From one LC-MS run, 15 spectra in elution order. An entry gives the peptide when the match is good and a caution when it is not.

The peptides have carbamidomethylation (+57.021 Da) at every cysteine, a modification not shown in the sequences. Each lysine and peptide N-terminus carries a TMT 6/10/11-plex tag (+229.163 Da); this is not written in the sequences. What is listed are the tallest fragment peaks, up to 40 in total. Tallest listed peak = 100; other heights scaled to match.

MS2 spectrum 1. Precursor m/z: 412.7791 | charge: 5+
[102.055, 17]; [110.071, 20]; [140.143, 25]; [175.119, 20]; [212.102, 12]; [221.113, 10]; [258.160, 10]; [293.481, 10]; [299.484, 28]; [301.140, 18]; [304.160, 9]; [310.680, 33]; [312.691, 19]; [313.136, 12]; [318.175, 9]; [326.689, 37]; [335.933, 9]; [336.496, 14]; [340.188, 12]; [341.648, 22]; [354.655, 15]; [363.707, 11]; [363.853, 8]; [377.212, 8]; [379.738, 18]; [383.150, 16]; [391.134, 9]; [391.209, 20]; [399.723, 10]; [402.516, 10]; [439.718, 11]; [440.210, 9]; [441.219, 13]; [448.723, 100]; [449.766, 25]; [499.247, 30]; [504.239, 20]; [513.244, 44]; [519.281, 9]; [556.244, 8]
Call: REHEDEPNTS(ph)DHER
Estimated confidence: 85%
Not ruled out: REHEDEPNT(ph)SDHER (confidence 15%)
The doubt is over which residue is modified.
Calculated mass: 2058.8595 Da
Precursor mass error: -0.2 ppm
Stretches of unproven order: R1-E2, P7-S10
Fragment annotation, taking the likeliest candidate: imm E = 102.055, imm H = 110.071, y1 = 175.119, internal-PN = 212.102, y3++ = 221.113, b2++ = 258.160, b5+++ = 299.484, y2 = 304.160, y5-H3PO4++ = 313.136, b3-NH3++ = 318.175, b3++ = 326.689, b4++ = 391.209, b5-H2O++ = 439.718, b5-NH3++ = 440.210, y3 = 441.219, b5++ = 448.723, b6-H2O++ = 504.239, b6++ = 513.244, y4 = 556.244

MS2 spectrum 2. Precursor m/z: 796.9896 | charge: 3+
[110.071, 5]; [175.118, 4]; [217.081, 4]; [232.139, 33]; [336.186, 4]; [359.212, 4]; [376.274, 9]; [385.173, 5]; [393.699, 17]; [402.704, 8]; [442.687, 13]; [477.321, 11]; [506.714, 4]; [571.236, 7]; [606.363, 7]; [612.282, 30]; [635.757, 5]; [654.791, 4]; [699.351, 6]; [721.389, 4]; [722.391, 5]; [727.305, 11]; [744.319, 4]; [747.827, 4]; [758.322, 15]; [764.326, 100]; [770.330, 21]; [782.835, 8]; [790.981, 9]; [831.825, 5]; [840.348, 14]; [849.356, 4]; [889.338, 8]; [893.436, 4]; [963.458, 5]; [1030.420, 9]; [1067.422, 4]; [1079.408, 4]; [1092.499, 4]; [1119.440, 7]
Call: ESRS(ph)DQEEGGYDDHQDGR
Estimated confidence: 70%
Not ruled out: ES(ph)RSDQEEGGYDDHQDGR (confidence 30%)
The doubt is over which residue is modified.
Fragment annotation, taking the likeliest candidate: imm H = 110.071, y1 = 175.118, y2 = 232.139, b4-H3PO4++ = 336.186, b1 = 359.212, b4++ = 385.173, b5-H3PO4++ = 393.699, b5++ = 442.687, b6++ = 506.714, b7++ = 571.236, y5 = 612.282, b8++ = 635.757, y6 = 727.305, precursor-H3PO4+++ = 764.326, b12-H3PO4++ = 782.835, precursor-H2O+++ = 790.981, b12++ = 831.825, b13-H3PO4++ = 840.348, b13++ = 889.338, b16-H3PO4++ = 1030.420, b16++ = 1079.408, y10 = 1119.440

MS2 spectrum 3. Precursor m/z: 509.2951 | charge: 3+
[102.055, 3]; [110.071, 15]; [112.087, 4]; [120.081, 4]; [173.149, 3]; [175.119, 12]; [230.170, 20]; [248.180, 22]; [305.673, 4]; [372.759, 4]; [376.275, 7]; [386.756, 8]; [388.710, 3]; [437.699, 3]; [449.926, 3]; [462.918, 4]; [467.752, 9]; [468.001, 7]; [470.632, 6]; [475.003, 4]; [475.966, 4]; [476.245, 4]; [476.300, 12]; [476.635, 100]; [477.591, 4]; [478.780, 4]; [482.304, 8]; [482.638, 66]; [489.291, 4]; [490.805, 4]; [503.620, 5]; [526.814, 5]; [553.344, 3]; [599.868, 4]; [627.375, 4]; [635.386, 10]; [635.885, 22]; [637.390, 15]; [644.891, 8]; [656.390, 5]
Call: GKQPNS(ph)K
Estimated confidence: 90%
Calculated mass: 1524.8634 Da
Precursor mass error: +0.1 ppm
Stretches of unproven order: G1-Q3, P4-S6
Fragment annotation: whole tag = 230.170, y1 = 376.275, b3++ = 386.756, precursor-H3PO4+++ = 476.635, precursor-NH3+++ = 503.620, b6-H3PO4++ = 526.814, y4-H3PO4 = 656.390

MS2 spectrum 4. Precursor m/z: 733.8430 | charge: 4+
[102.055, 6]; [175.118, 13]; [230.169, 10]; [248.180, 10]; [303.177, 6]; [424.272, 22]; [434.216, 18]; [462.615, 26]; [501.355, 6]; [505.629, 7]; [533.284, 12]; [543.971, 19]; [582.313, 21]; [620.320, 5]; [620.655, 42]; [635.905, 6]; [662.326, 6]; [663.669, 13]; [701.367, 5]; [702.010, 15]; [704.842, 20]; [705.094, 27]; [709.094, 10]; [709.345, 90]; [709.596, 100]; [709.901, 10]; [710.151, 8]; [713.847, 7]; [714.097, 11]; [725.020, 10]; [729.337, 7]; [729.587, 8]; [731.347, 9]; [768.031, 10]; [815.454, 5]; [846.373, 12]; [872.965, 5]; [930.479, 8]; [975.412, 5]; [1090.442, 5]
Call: KGKPGDDEDDDEDS(ph)EVMQR
Estimated confidence: 99%
Calculated mass: 2931.3414 Da
Precursor mass error: +0.5 ppm
Stretches of unproven order: K1-K3, P4-D6
Fragment annotation: imm E = 102.055, y1 = 175.118, whole tag = 230.169, y2 = 303.177, b6+++ = 424.272, y3 = 434.216, b7+++ = 462.615, b3++ = 501.355, b8+++ = 505.629, y4 = 533.284, b9+++ = 543.971, b10+++ = 582.313, b11+++ = 620.655, b6++ = 635.905, y5 = 662.326, b12+++ = 663.669, b13+++ = 702.010, precursor-H3PO4++++ = 709.345, precursor-H3PO4++++ M+1 = 709.596, precursor-H2O++++ = 729.337, precursor-NH3++++ = 729.587, y6-H3PO4 = 731.347, b9++ = 815.454, y7-H3PO4 = 846.373, b10++ = 872.965, b11++ = 930.479, y8-H3PO4 = 975.412, y9-H3PO4 = 1090.442

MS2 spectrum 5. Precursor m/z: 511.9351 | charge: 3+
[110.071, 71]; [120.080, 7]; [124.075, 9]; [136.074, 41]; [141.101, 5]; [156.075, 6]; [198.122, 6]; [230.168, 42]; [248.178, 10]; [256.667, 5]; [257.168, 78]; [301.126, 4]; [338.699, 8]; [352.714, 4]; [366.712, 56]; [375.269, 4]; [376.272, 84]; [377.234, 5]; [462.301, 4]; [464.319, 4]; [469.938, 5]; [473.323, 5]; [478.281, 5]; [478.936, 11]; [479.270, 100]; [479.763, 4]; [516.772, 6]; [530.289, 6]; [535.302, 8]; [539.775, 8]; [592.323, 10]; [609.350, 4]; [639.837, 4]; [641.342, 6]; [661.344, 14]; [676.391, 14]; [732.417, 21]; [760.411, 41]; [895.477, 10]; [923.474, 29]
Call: FTGGS(ph)VYHK
Estimated confidence: 99%
Calculated mass: 1532.7794 Da
Precursor mass error: +2.6 ppm
Stretches of unproven order: S5-V6
Fragment annotation: imm H = 110.071, imm F = 120.080, imm Y = 136.074, whole tag = 230.168, y2++ = 257.168, internal-YH = 301.126, y3++ = 338.699, y1 = 376.272, b1 = 377.234, b2 = 478.281, precursor-H3PO4+++ = 479.270, y7-H3PO4++ = 479.763, y8-H3PO4++ = 530.289, b3 = 535.302, b4 = 592.323, b5-H3PO4 = 661.344, y3 = 676.391, b6-H3PO4 = 760.411, b7-H3PO4 = 923.474

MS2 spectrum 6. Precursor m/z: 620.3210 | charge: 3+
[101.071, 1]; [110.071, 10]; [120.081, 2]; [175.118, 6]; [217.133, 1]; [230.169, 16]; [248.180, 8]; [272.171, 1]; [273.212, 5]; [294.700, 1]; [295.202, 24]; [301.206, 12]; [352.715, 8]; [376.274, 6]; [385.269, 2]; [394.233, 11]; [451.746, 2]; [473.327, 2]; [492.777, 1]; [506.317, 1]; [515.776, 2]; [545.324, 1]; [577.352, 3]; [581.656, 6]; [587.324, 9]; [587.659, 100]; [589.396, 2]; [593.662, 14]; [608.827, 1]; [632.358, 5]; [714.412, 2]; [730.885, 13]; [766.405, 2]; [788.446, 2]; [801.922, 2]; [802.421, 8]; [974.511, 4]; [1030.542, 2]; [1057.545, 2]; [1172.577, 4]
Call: APFSVGADT(ph)DGKR
Estimated confidence: 99%
Calculated mass: 1857.9392 Da
Precursor mass error: +1.1 ppm
Stretches of unproven order: P2-F3, V5-G6, A7-D8, G11-K12
Fragment annotation: imm F = 120.081, y1 = 175.118, whole tag = 230.169, a1 = 273.212, y3++ = 295.202, b1 = 301.206, y4++ = 352.715, y5-H3PO4++ = 394.233, y6-H3PO4++ = 451.746, y8-H3PO4++ = 515.776, b3 = 545.324, precursor-H3PO4+++ = 587.659, y3 = 589.396, y10-H3PO4++ = 608.827, b4 = 632.358, y12-H3PO4++ = 730.885, b6 = 788.446, b8 = 974.511, y8-H3PO4 = 1030.542, b9-H3PO4 = 1057.545, b10-H3PO4 = 1172.577

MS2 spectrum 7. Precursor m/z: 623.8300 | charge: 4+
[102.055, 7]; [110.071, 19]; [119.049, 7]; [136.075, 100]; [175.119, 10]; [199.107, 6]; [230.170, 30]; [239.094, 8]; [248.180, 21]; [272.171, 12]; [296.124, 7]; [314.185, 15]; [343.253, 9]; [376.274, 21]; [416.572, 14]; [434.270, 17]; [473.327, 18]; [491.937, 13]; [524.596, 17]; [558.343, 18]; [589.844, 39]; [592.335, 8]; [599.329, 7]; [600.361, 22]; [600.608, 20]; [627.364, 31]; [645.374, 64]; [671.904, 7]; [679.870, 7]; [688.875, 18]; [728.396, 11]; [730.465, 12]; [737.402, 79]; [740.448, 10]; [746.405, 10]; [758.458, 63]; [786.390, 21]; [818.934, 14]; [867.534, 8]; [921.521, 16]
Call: ISQSLYPES(ph)PVDKHTPR
Estimated confidence: 99%
Calculated mass: 2491.2878 Da
Precursor mass error: +1.2 ppm
Stretches of unproven order: S2-Q3, P7-S9, P10-D12, K13-T15
Fragment annotation: imm E = 102.055, imm H = 110.071, imm Y = 136.075, y1 = 175.119, internal-TP = 199.107, whole tag = 230.170, y2 = 272.171, b1 = 343.253, y5++ = 434.270, y11+++ = 524.596, b3 = 558.343, y8++ = 589.844, precursor-H3PO4++++ = 599.329, b4-H2O = 627.364, b4 = 645.374, y10-H3PO4++ = 688.875, a5 = 730.465, y11-H3PO4++ = 737.402, b5-H2O = 740.448, b5 = 758.458, y11++ = 786.390, y12-H3PO4++ = 818.934, y5 = 867.534, b6 = 921.521

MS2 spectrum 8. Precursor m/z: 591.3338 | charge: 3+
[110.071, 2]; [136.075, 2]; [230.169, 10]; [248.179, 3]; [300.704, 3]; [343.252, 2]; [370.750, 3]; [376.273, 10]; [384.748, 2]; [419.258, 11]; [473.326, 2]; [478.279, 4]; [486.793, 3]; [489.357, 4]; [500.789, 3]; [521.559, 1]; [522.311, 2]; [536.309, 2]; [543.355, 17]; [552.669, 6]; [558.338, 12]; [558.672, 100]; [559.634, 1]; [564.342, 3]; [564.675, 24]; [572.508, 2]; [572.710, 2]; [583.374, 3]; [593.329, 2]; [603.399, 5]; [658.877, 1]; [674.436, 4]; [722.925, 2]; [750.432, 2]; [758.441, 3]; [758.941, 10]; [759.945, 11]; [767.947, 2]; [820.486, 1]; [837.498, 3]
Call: LTRPAS(ph)YANIK
Estimated confidence: 99%
Calculated mass: 1770.9799 Da
Precursor mass error: -0.2 ppm
Stretches of unproven order: T2-R3, P4-A5
Fragment annotation: imm Y = 136.075, whole tag = 230.169, b3++ = 300.704, b1 = 343.252, y1 = 376.273, b5++ = 384.748, y2 = 489.357, b7-H3PO4++ = 500.789, b8-H3PO4++ = 536.309, precursor-H3PO4+++ = 558.672, b3-NH3 = 583.374, b9-H3PO4++ = 593.329, y3 = 603.399, y4 = 674.436, y5 = 837.498

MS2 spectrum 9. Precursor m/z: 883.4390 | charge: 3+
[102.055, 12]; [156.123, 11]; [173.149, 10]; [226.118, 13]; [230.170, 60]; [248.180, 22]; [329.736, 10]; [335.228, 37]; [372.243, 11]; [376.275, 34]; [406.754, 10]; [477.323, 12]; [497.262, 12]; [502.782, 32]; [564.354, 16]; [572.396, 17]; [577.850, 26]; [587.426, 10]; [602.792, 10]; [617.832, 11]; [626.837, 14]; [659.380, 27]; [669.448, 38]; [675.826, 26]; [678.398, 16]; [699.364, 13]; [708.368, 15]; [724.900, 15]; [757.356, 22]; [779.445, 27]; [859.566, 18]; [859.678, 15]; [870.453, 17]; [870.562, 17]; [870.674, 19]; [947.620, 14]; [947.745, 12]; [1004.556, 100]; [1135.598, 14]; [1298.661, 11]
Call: KSS(ph)S(ph)TIQYMPQTNSTK
Estimated confidence: 40%
Not ruled out: KS(ph)SS(ph)TIQYMPQTNSTK (confidence 25%); KSS(ph)ST(ph)IQYMPQTNSTK (confidence 20%); KS(ph)SST(ph)IQYMPQTNSTK (confidence 15%)
The doubt is over which residue is modified.
Fragment annotation, taking the likeliest candidate: internal-PQ = 226.118, whole tag = 230.170, b3-H3PO4++ = 372.243, y1 = 376.275, y2 = 477.323, y7++ = 502.782, y3 = 564.354, b1 = 587.426, b6-H2O++ = 602.792, b7-H3PO4++ = 626.837, b7++ = 675.826, y4 = 678.398, b8-H3PO4++ = 708.368, b8++ = 757.356, y5 = 779.445, y7 = 1004.556, y8 = 1135.598, y9 = 1298.661

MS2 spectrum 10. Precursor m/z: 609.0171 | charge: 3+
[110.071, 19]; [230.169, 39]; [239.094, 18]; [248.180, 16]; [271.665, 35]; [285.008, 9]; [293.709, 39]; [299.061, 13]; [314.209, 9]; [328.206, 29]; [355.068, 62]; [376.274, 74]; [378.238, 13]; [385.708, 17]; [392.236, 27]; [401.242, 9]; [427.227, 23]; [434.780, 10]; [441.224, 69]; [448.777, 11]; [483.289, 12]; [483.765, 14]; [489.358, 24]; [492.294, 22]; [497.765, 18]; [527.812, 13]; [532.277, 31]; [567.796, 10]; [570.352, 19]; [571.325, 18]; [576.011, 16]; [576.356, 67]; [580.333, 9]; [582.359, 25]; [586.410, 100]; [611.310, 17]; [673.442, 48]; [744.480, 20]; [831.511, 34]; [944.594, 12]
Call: RSS(ph)LQLSASPLK
Estimated confidence: 75%
Not ruled out: RS(ph)SLQLSASPLK (confidence 25%)
The doubt is over which residue is modified.
Fragment annotation, taking the likeliest candidate: whole tag = 230.169, b3-H3PO4++ = 271.665, y3++ = 293.709, b4-H3PO4++ = 328.206, y1 = 376.274, b5-H3PO4++ = 392.236, b5++ = 441.224, b6-H3PO4++ = 448.777, y2 = 489.358, b7-H3PO4++ = 492.294, b6++ = 497.765, b8-H3PO4++ = 527.812, b7-H2O++ = 532.277, b8-H2O++ = 567.796, b9-H3PO4++ = 571.325, precursor-H3PO4+++ = 576.356, y3 = 586.410, b9-H2O++ = 611.310, y4 = 673.442, y5 = 744.480, y6 = 831.511, y7 = 944.594

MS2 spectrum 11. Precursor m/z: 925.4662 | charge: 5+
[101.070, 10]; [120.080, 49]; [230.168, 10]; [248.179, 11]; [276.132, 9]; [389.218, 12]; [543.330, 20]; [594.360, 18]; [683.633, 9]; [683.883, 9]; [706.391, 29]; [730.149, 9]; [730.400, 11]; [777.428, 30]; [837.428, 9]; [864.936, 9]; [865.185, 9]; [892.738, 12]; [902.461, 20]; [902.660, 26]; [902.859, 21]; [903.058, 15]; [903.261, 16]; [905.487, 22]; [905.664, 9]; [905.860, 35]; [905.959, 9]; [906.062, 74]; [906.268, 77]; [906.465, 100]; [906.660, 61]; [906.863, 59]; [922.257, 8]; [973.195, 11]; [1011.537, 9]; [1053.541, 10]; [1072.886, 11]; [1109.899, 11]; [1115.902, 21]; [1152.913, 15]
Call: VVDYAQFQESDDADEEY(ph)GKDSERPEKPPVKR
Estimated confidence: 25%
Not ruled out: VVDYAQFQES(ph)DDADEEYGKDSERPEKPPVKR (confidence 20%); VVDYAQFQESDDADEEYGKDS(ph)ERPEKPPVKR (confidence 15%)
The doubt is over which residue is modified.
Fragment annotation, taking the likeliest candidate: imm Q = 101.070, imm F = 120.080, whole tag = 230.168, b3 = 543.330, y11+++ = 594.360, b4 = 706.391, b5 = 777.428, b6 = 905.487, precursor-H3PO4^5 = 905.860, precursor-H3PO4^5 M+1 = 906.062, precursor-H3PO4^5 M+2 = 906.268, precursor-H3PO4^5 M+3 = 906.465

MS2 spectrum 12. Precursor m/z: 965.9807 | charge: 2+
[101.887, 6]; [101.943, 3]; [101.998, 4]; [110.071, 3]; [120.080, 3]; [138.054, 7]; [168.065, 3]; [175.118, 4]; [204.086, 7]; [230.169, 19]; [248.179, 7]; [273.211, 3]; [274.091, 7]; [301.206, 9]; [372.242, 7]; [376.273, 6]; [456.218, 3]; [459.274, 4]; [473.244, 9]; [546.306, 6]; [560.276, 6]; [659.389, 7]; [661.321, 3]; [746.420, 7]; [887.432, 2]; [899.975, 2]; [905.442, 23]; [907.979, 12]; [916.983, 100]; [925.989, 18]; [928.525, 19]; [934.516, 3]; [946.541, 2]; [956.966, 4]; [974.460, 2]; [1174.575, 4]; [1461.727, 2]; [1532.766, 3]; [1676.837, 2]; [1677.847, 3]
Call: AASSLSLS(ph)PFTSPGGSR
Estimated confidence: 99%
Calculated mass: 1929.9400 Da
Precursor mass error: +3.5 ppm
Stretches of unproven order: L7-S8, P9-F10, P13-S16
Fragment annotation: imm F = 120.080, y1 = 175.118, whole tag = 230.169, a1 = 273.211, b1 = 301.206, b2 = 372.242, y5-NH3 = 456.218, b3 = 459.274, y5 = 473.244, b4 = 546.306, y6 = 560.276, b5 = 659.389, y7 = 661.321, b6 = 746.420, y9-H2O = 887.432, y9 = 905.442, precursor-H3PO4++ = 916.983, b8-H3PO4 = 928.525, precursor-H2O++ = 956.966, y10-H3PO4 = 974.460, y12-H3PO4 = 1174.575, y15-H3PO4 = 1461.727, y16-H3PO4 = 1532.766

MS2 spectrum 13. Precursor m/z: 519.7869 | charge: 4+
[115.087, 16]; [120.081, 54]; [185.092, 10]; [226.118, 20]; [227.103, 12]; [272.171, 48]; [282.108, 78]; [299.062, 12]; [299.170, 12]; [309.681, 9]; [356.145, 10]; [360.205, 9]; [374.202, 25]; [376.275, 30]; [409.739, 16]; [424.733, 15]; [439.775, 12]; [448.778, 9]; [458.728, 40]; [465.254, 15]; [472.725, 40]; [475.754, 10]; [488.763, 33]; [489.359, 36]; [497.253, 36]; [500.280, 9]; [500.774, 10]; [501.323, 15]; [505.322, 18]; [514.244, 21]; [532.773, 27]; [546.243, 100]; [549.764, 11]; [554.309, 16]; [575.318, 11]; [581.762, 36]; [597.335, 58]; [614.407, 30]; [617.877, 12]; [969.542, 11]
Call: RIS(ph)VTQIPQFPVEPR
Estimated confidence: 50%
Not ruled out: RISVT(ph)QIPQFPVEPR (confidence 40%)
The doubt is over which residue is modified.
Fragment annotation, taking the likeliest candidate: imm F = 120.081, y2 = 272.171, y5++ = 299.170, b5-H2O++ = 424.733, b6-H3PO4++ = 448.778, b6-H2O++ = 488.763, y4 = 500.280, b7-H3PO4++ = 505.322, b7++ = 554.309, y5 = 597.335, b9-H3PO4++ = 617.877

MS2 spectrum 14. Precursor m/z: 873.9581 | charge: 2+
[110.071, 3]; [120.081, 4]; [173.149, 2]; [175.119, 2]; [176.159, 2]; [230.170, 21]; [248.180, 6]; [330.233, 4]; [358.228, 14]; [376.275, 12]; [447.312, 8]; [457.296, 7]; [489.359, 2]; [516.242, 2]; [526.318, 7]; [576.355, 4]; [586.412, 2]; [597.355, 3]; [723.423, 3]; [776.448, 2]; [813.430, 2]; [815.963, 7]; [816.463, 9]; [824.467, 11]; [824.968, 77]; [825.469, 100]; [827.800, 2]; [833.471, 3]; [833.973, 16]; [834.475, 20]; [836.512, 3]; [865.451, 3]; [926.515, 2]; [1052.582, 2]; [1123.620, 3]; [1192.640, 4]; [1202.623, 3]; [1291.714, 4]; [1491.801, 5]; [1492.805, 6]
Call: QVS(ph)ASELFEAK
Estimated confidence: 99%
Calculated mass: 1745.9007 Da
Precursor mass error: +0.6 ppm
Stretches of unproven order: S5-E6
Fragment annotation: imm F = 120.081, whole tag = 230.170, a1 = 330.233, b1 = 358.228, y1 = 376.275, y2 = 447.312, b2 = 457.296, b3-H3PO4 = 526.318, y3 = 576.355, b4-H3PO4 = 597.355, y4 = 723.423, b6-H3PO4 = 813.430, precursor-H3PO4++ = 824.968, precursor-H3PO4++ M+1 = 825.469, y5 = 836.512, precursor-NH3++ = 865.451, b7-H3PO4 = 926.515, y7 = 1052.582, y8 = 1123.620, y9-H3PO4 = 1192.640, b9-H3PO4 = 1202.623, y10-H3PO4 = 1291.714

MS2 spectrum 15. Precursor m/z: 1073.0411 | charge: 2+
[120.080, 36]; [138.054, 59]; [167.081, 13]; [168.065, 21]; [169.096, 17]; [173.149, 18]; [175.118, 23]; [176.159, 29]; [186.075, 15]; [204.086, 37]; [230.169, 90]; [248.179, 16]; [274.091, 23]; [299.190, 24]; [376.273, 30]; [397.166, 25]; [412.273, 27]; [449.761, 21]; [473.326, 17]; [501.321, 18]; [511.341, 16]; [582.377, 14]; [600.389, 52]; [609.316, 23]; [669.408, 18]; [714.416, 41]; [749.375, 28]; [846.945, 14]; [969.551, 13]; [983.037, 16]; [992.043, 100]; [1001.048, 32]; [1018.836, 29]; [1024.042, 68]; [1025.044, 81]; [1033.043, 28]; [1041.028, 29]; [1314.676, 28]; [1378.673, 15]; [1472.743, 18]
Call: S(ph)LVGTPYWM(ox)APELISR
Estimated confidence: 90%
Calculated mass: 2144.0580 Da
Precursor mass error: +4.5 ppm
Stretches of unproven order: L2-V3, G4-T5, P6-A10, P11-S15
Fragment annotation: y1 = 175.118, whole tag = 230.169, b1 = 397.166, b2-H3PO4 = 412.273, b3-H3PO4 = 511.341, b3 = 609.316, b5-H3PO4 = 669.408, y6 = 714.416, b5-H2O = 749.375, precursor-H3PO4++ = 1024.042, precursor-CH4SO++ = 1041.028, y11-CH4SO = 1314.676, y11 = 1378.673, y13-CH4SO = 1472.743

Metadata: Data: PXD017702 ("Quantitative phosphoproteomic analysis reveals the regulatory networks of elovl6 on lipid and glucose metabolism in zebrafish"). This sample is of Danio rerio origin. The study asks how loss of the fatty acid elongase elovl6 rewires lipid and glucose metabolism in zebrafish liver. Livers of wild-type and elovl6 knockout fish (three fish pooled per sample, three samples per genotype) were analysed by transcriptomics, TMT proteomics and TMT phosphoproteomics. These runs are high-pH fractions of one TMT-labelled, phosphopeptide-enriched pool holding both genotypes. The sample: material: liver; extract: IMAC phosphopeptide enrichment; tmt mix: wild type and elovl6 knockout livers. Proteins were digested with trypsin. Spectra were recorded on Q Exactive Plus using HCD fragmentation.